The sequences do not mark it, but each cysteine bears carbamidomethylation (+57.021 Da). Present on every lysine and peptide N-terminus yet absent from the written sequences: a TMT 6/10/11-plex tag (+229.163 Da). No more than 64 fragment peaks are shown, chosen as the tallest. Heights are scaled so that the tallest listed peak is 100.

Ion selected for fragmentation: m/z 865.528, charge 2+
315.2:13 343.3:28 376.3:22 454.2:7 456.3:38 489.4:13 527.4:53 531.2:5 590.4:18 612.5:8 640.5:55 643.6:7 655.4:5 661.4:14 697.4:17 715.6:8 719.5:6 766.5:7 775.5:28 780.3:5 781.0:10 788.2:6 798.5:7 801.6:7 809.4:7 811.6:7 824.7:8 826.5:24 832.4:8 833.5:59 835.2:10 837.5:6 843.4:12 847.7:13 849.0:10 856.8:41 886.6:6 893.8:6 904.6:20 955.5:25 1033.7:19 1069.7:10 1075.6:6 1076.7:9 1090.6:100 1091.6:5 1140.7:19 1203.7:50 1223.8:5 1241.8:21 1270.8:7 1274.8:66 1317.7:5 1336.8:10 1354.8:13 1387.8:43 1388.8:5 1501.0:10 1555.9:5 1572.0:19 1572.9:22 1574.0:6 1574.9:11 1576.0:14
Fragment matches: 1090.6 y_8; 1274.8 y_10; 640.5 b_4; 527.4 b_3; 1203.7 y_9; 1387.8 y_11; 856.8 parent-H2O^2; 456.3 b_2; 343.3 b_1; 775.5 y_5; 955.5 b_7; 826.5 b_6; 376.3 y_1; 1241.8 b_10; 904.6 y_6; 1033.7 y_7; 1140.7 b_9; 590.4 y_3; 697.4 b_5; 661.4 y_4; 489.4 y_2; 315.2 a_1; 1354.8 b_11; 1336.8 b_11-H2O; 1069.7 b_8; 612.5 a_4; 798.5 a_6; 643.6 y_4-H2O; 886.6 y_6-H2O; 1388.8 y_11 M+1; 1091.6 y_8 M+1; 1223.8 b_10-H2O
Putative peptide: LIALGEENATLK (confidence 0.99)
Modified residues: only the fixed ones; Bonds covered: 11 of 11; Protein's organism: Homo sapiens; Precursor neutral mass: 1729.041 Da

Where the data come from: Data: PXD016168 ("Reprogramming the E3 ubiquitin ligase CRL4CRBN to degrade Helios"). Organism of origin: Homo sapiens. Sample conditions: run type: fraction series; strain: Jurkat; material: cells; health: T-cell acute lymphoblastic leukemia cell line; time: 4 hours; tmt channels: vehicle (DMSO) x3, ALV1 1 µM, ALV2 1 µM; fraction: 9. Cleavage enzyme: trypsin. Fragmentation: CID; instrument: Orbitrap Fusion Lumos. Fragment m/z values are accurate only to about 0.5.